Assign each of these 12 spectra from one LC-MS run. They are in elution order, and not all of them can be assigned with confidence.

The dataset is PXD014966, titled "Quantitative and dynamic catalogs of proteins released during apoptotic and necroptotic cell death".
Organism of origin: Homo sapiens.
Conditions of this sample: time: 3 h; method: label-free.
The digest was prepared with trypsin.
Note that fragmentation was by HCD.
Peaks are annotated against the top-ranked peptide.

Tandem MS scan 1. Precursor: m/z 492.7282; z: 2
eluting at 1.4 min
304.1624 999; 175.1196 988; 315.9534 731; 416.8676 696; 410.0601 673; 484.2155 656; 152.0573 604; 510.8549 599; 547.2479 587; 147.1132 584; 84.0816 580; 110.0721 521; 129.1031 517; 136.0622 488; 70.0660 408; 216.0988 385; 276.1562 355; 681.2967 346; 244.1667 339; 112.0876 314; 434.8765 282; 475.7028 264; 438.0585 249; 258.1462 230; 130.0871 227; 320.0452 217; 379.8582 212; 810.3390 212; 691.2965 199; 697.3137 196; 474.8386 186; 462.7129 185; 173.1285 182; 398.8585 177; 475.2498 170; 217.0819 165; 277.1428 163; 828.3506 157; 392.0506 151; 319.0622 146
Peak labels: 110.0721 -> imm H; 112.0876 -> imm R-17; 175.1196 -> y1; 276.1562 -> b2-18; 277.1428 -> b2-17; 304.1624 -> y2; 484.2155 -> prec-17^2; 681.2967 -> b5; 691.2965 -> y5; 810.3390 -> b6
ID: HREEEER
Confidence: 0.55
Measured neutral mass: 983.442 Da

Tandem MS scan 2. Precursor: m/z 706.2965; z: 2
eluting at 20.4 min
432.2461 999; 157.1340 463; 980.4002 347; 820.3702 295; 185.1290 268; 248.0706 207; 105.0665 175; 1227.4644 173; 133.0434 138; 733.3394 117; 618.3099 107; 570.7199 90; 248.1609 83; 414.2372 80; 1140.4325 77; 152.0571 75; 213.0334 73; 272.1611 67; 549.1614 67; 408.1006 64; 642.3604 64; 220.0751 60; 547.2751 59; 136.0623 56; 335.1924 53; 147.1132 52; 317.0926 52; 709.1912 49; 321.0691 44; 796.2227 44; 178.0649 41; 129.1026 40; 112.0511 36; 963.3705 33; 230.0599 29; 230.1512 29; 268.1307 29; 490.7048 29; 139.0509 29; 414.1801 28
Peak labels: 129.1026 -> y1-18; 133.0434 -> imm C(cam); 147.1132 -> y1; 157.1340 -> a2; 185.1290 -> b2; 220.0751 -> int SC[Carbamidomethyl]-28; 230.0599 -> int SC[Carbamidomethyl]-18; 230.1512 -> y2-18; 248.0706 -> int SC[Carbamidomethyl]; 248.1609 -> y2; 272.1611 -> b3; 321.0691 -> int C[Carbamidomethyl]C[Carbamidomethyl]; 335.1924 -> y3; 408.1006 -> int SC[Carbamidomethyl]C[Carbamidomethyl]; 414.1801 -> b4-18; 414.2372 -> y4-18; 432.2461 -> y4; 490.7048 -> y9^2; 547.2751 -> y5; 570.7199 -> y10^2; 618.3099 -> y6; 733.3394 -> y7; 820.3702 -> y8; 963.3705 -> y9-17; 980.4002 -> y9; 1140.4325 -> y10; 1227.4644 -> y11
ID: ALSC[Carbamidomethyl]C[Carbamidomethyl]SDADPSTK
Confidence: 0.99
Elemental formula: C54H90N16O24S2; Measured neutral mass: 1410.578 Da

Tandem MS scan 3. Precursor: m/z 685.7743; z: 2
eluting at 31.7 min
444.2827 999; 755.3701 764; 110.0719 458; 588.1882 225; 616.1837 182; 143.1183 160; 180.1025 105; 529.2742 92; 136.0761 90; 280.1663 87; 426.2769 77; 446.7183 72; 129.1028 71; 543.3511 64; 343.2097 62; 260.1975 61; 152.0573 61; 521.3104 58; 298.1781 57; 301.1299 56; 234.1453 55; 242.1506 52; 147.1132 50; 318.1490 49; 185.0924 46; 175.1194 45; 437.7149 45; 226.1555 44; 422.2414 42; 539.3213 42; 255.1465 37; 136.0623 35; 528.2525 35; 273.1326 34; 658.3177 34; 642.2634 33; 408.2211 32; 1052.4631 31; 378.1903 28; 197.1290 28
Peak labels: 110.0719 -> imm H; 136.0761 -> imm Y; 175.1194 -> y1; 255.1465 -> y2-17; 301.1299 -> int YH; 343.2097 -> y3; 378.1903 -> y7^2; 437.7149 -> y8-18^2; 446.7183 -> y8^2; 528.2525 -> y9^2; 529.2742 -> y5; 588.1882 -> a5; 616.1837 -> b5; 658.3177 -> y6; 755.3701 -> y7
ID: C[Pyro-carbamidomethyl]GDYHPEGEAPR
Confidence: 0.70
Measured neutral mass: 1369.534 Da

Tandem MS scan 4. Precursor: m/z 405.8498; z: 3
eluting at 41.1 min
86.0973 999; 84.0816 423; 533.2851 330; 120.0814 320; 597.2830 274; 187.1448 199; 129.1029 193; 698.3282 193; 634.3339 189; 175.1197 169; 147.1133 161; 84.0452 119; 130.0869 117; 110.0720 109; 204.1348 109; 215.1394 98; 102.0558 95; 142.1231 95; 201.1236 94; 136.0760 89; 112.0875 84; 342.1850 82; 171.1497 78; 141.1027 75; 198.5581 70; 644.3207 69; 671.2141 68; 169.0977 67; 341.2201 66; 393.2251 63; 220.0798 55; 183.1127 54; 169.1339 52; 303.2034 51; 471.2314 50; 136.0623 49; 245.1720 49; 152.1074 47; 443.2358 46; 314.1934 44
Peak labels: 84.0452 -> imm E-18; 84.0816 -> imm K-17; 86.0973 -> imm L/I; 102.0558 -> imm E; 112.0875 -> imm R-17; 120.0814 -> imm F; 129.1029 -> y1-18; 130.0869 -> y1-17; 147.1133 -> y1; 152.1074 -> y3^2; 204.1348 -> y2; 303.2034 -> y3; 314.1934 -> a3; 671.2141 -> b5
ID: RANEFLEVGK and an iron(III) ion in place of three protons (+52.911 Da), position not fixed by the fragments
Confidence: 0.75
Measured neutral mass: 1214.528 Da

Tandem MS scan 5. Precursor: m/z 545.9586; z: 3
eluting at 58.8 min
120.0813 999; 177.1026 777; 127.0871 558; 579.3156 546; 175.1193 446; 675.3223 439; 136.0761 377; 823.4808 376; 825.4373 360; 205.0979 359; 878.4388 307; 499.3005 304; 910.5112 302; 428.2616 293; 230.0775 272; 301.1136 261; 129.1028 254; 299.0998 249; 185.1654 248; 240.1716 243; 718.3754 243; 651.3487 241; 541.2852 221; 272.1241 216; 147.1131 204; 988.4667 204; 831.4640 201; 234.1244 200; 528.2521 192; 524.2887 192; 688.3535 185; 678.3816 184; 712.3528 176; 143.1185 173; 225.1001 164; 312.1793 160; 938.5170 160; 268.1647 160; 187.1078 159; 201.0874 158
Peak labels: 120.0813 -> imm F; 175.1193 -> y1; 177.1026 -> a2; 205.0979 -> b2; 272.1241 -> int AEA; 428.2616 -> y4; 499.3005 -> y5; 524.2887 -> y10^2; 823.4808 -> y8; 910.5112 -> y9
ID: GFAEAIHSPQVAGVPR
Confidence: 0.90
Elemental formula: C73H114N22O21; Measured neutral mass: 1634.854 Da

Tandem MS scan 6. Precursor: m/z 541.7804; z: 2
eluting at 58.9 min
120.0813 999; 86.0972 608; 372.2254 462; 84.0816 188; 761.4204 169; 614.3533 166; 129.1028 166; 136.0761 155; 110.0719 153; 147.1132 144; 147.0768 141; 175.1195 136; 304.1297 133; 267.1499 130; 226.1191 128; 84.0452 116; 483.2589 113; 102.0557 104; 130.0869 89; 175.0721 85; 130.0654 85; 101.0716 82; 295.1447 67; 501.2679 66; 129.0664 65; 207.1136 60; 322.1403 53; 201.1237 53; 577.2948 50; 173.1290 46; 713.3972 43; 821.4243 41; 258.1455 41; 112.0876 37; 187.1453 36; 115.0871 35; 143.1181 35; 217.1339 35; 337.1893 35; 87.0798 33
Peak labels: 84.0452 -> imm E-18; 84.0816 -> imm K-17; 86.0972 -> imm L/I; 101.0716 -> imm Q; 102.0557 -> imm E; 120.0813 -> imm F; 129.1028 -> y1-18; 130.0869 -> y1-17; 147.0768 -> a2; 147.1132 -> y1; 175.0721 -> b2; 226.1191 -> int PQ; 258.1455 -> y2-17; 267.1499 -> int FF-28; 295.1447 -> int FF; 304.1297 -> b3-18; 322.1403 -> b3; 372.2254 -> y3; 483.2589 -> y4-18; 501.2679 -> y4; 614.3533 -> y5; 761.4204 -> y6
ID: SSFFIEPQK
Confidence: 0.99
Elemental formula: C51H75N11O15; Measured neutral mass: 1081.546 Da

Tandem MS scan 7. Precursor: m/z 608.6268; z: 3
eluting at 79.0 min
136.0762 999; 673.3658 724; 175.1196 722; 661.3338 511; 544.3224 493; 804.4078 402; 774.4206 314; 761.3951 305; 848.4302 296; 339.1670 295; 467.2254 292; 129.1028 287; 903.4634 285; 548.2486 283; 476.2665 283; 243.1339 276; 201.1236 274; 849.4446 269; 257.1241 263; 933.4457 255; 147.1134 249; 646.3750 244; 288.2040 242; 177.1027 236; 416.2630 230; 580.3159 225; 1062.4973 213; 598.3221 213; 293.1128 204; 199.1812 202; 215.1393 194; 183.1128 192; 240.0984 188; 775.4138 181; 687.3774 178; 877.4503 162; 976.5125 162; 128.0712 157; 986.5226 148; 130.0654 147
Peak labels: 136.0762 -> imm Y; 175.1196 -> y1; 201.1236 -> a2; 257.1241 -> int QQ; 288.2040 -> y2; 293.1128 -> int YE; 339.1670 -> b3-18; 416.2630 -> y3; 467.2254 -> y7^2; 544.3224 -> y4; 580.3159 -> b5-18; 598.3221 -> b5; 673.3658 -> y5; 804.4078 -> y6; 933.4457 -> y7; 1062.4973 -> y8
ID: EVQQLYEEMEQQIR via the M+1 peak
Confidence: 0.99
Elemental formula: C77H123N21O28S; Measured neutral mass: 1822.859 Da (M+1 peak)

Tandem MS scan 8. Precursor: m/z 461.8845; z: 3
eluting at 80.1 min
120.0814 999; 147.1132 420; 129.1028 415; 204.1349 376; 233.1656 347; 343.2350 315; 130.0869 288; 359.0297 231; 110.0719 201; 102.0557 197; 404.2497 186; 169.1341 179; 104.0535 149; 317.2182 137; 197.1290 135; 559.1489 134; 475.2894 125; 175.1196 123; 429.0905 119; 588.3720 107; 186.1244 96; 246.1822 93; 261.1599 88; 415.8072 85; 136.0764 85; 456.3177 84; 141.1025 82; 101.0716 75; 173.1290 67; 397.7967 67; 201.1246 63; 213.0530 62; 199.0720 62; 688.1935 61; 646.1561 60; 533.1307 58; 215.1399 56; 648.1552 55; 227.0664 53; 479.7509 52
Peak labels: 101.0716 -> imm Q; 102.0557 -> imm E; 120.0814 -> imm F; 129.1028 -> y1-18; 130.0869 -> y1-17; 147.1132 -> y1; 233.1656 -> a2; 246.1822 -> y2; 261.1599 -> b2; 343.2350 -> y3; 456.3177 -> y4
ID: FIEDELQIPVK with an iron(III) ion in place of three protons (+52.911 Da) (unlocalised)
Confidence: 0.90
Measured neutral mass: 1382.632 Da

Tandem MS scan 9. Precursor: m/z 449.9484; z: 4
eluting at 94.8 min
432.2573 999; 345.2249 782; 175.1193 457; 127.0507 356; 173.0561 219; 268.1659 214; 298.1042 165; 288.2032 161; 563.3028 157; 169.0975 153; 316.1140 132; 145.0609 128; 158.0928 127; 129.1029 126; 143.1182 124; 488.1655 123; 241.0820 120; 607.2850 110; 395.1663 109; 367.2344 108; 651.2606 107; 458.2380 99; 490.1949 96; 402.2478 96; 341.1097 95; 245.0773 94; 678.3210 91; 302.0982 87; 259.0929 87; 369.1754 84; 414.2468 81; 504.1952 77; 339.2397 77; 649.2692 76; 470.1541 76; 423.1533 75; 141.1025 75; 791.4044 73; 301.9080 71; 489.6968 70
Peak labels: 141.1025 -> int PA-28; 145.0609 -> a2; 158.0928 -> y1-17; 169.0975 -> int PA; 173.0561 -> b2; 175.1193 -> y1; 245.0773 -> int DE; 268.1659 -> int VPA; 288.2032 -> y2; 302.0982 -> b3; 345.2249 -> y3; 367.2344 -> int VPAV; 414.2468 -> y4-18; 432.2573 -> y4; 563.3028 -> y5; 678.3210 -> y6; 791.4044 -> y7
ID: GDEEGVPAVVIDMSGLR plus an iron(III) ion in place of three protons (+52.911 Da), site not determined
Confidence: 0.90
Measured neutral mass: 1795.764 Da

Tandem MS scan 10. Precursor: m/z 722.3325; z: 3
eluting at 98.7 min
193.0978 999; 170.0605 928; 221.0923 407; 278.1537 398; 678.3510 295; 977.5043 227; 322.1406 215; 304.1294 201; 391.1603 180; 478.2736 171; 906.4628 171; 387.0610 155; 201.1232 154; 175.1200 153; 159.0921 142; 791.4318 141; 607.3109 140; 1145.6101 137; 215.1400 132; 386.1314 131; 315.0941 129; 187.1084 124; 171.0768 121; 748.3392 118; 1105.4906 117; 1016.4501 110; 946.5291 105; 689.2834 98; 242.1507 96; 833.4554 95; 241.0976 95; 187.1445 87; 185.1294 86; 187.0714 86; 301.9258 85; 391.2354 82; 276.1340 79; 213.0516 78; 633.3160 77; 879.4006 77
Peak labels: nothing assigned
ID: no peptide assigned
Measured neutral mass: 2163.976 Da

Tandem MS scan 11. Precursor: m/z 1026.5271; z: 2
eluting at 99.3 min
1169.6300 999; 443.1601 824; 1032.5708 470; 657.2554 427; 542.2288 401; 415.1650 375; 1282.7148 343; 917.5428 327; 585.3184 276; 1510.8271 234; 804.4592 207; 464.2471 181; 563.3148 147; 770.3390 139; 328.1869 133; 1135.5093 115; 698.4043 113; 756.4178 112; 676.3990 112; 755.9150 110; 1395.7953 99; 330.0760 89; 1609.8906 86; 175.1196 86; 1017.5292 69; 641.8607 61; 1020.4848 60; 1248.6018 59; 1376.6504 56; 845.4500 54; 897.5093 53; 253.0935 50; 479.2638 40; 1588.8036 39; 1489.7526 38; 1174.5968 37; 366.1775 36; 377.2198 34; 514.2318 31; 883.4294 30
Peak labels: 175.1196 -> y1; 253.0935 -> int HD; 328.1869 -> int IVD; 330.0760 -> b3; 366.1775 -> int IHD; 415.1650 -> a4; 443.1601 -> b4; 464.2471 -> y4; 479.2638 -> int DLIH; 514.2318 -> a5; 542.2288 -> b5; 563.3148 -> y5; 585.3184 -> y10^2; 641.8607 -> y11^2; 657.2554 -> b6; 676.3990 -> y6; 698.4043 -> y12^2; 755.9150 -> y13^2; 756.4178 -> y13^2 M+1; 770.3390 -> b7; 804.4592 -> y7; 883.4294 -> b8; 897.5093 -> y16^2; 917.5428 -> y8; 1017.5292 -> prec-18^2; 1020.4848 -> b9; 1032.5708 -> y9; 1135.5093 -> b10; 1169.6300 -> y10; 1248.6018 -> b11; 1282.7148 -> y11; 1376.6504 -> b12; 1395.7953 -> y12; 1510.8271 -> y13; 1588.8036 -> b14; 1609.8906 -> y14
ID: C[Pyro-carbamidomethyl]DAIVDLIHDIQIVSTTR
Confidence: 0.75
Measured neutral mass: 2051.040 Da

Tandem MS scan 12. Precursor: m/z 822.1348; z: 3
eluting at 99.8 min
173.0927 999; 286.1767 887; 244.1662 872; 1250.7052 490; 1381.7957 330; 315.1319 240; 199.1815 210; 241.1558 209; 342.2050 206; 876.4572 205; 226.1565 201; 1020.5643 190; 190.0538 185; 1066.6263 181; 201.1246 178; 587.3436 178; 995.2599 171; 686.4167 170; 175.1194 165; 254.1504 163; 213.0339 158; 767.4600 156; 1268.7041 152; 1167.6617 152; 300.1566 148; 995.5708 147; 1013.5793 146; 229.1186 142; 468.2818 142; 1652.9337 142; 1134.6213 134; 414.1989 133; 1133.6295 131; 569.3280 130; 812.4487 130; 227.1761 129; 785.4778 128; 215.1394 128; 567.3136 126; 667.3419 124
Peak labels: 173.0927 -> b2; 199.1815 -> int LL-28; 201.1246 -> int SL; 215.1394 -> int LT; 226.1565 -> y2-18; 227.1761 -> int LL; 229.1186 -> int LD; 244.1662 -> y2; 286.1767 -> b3; 300.1566 -> int LDA; 315.1319 -> int DAAG; 342.2050 -> int LLD; 468.2818 -> y4-18; 567.3136 -> b6-18; 569.3280 -> y5-18; 587.3436 -> y5; 686.4167 -> y6; 767.4600 -> y7-18; 785.4778 -> y7; 812.4487 -> b9; 995.5708 -> y9; 1066.6263 -> y10; 1167.6617 -> y11; 1250.7052 -> y12-18; 1268.7041 -> y12; 1381.7957 -> y13; 1652.9337 -> y16
ID: TALLDAAGVASLLTTAE[Dehydrated]VVVTEIPK
Confidence: 0.65
Close rivals: TALLDAAGVASLLTT[Dehydrated]AEVVVTEIPK (prob. 0.10); TALLDAAGVASLLTTAEVVVTE[Dehydrated]IPK (prob. 0.05)
Measured neutral mass: 2463.383 Da